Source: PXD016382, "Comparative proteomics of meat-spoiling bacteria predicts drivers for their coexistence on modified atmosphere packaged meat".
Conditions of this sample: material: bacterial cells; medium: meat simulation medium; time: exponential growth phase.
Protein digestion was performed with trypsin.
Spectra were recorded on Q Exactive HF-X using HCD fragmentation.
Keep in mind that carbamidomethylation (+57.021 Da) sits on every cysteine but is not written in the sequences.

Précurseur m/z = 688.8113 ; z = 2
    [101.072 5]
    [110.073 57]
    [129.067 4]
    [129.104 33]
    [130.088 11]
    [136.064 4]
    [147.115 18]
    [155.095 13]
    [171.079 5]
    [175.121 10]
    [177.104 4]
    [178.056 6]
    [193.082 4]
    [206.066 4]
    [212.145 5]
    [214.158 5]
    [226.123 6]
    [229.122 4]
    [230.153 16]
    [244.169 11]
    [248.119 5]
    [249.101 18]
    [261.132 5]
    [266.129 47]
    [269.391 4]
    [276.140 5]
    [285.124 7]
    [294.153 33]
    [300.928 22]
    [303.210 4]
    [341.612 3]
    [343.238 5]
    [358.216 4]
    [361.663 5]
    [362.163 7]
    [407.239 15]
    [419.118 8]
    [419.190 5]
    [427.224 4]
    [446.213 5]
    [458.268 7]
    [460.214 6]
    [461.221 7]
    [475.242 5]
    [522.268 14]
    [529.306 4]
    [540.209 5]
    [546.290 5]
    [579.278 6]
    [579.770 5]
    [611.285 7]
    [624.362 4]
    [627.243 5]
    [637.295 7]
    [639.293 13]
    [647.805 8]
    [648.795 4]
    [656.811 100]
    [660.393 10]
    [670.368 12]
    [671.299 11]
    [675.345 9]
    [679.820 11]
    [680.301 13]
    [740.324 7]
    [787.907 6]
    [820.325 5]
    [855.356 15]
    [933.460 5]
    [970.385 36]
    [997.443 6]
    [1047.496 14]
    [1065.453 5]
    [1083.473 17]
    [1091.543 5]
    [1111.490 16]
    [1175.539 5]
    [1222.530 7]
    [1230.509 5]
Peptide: HQNCSIDDIM(+15.99)K
Match probability: 99%
Alternative assignments: nothing close
Mods: oxidation on M10
Formula: C54H89N17O21S2
Calculated monoisotopic mass: 1375.5860 Da
Mass error: +16.0 ppm
Matched intensity: 65%
Bond coverage: 9 of 10
From protein: DNA topoisomerase 4 subunit A (parC, A0A1D2L5Y2)
Location: 199-209
Species: Brochothrix thermosphacta
Labelled peaks:
147.12,y1
294.15,y2
407.24,y3
522.27,y4
637.30,y5
997.44,y8
1111.49,y9
266.13,b2
540.21,b4
627.24,b5
740.32,b6
855.36,b7
970.39,b8
1083.47,b9
1230.51,b10
129.10,y1-H2O
130.09,y1-NH3
230.15,y2-CH4SO
276.14,y2-H2O
343.24,y3-CH4SO
458.27,y4-CH4SO
1047.50,y9-CH4SO
1222.53,y10-NH3
248.12,b2-H2O
249.10,b2-NH3
362.16,b3-H2O
361.66,b6-H2O^2+
1065.45,b9-H2O
656.81,parent-CH4SO^2+
680.30,parent-NH3^2+
229.12,internal ID
261.13,internal IM(+15.99)
101.07,immonium Q
110.07,immonium H